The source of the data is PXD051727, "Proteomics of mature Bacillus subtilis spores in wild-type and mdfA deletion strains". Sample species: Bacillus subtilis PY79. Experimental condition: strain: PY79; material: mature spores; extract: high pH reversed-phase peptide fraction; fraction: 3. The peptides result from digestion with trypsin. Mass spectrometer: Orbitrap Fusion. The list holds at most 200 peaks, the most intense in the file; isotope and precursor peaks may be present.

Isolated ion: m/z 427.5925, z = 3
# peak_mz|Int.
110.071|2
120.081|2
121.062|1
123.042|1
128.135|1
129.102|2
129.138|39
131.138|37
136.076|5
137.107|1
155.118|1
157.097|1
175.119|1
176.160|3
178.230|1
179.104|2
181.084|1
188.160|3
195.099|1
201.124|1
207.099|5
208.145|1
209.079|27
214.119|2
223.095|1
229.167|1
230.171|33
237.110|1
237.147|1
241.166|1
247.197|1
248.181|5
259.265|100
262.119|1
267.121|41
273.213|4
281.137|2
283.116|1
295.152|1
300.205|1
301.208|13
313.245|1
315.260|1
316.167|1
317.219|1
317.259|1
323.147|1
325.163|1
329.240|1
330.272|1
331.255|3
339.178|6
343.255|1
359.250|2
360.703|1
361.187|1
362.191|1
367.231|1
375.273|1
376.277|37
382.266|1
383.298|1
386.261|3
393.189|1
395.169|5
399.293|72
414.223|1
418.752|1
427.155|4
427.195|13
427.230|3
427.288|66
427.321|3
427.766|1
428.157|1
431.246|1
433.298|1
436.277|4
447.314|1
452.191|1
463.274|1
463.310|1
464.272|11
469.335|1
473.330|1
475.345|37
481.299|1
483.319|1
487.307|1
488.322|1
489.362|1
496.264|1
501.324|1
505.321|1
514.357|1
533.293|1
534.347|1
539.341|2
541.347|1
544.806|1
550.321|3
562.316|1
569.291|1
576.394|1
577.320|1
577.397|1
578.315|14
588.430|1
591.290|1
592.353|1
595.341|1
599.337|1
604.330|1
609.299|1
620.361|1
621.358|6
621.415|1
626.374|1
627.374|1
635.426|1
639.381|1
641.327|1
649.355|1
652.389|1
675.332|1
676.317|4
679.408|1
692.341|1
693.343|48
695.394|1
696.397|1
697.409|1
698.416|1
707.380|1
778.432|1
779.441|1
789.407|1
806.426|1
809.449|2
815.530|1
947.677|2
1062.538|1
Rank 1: [+229.1629]-AYNDIVK[+229.1629]
Assignment confidence: 0.99
PTMs: a TMT 6/10/11-plex tag on the N-terminus and a TMT 6/10/11-plex tag on K7
Calculated mass: 1279.7542 Da
Error: +1.2 ppm
Cleavages seen: 6 of 6
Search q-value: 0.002
Protein match: Fumarate hydratase class II (fumC, P07343)
Taxon: Bacillus subtilis
Order taken from the database: none
Explained peaks: 376.277: y1 +K[+229.1629], 475.345: y2 +V, 588.430: y3 +I, 301.208: b1 +[+229.1629]-A, 464.272: b2 +Y, 578.315: b3 +N, 693.343: b4 +D, 806.426: b5 +I, 359.250: y1-NH3, 675.332: b4-H2O, 676.317: b4-NH3, 789.407: b5-NH3, 273.213: a1, 436.277: a2, 550.321: a3, 778.432: a5, 136.076: immonium Y, 230.171: intact tag, 128.135: tag reporter, 129.138: tag reporter, 131.138: tag reporter, 779.441: a5 M+1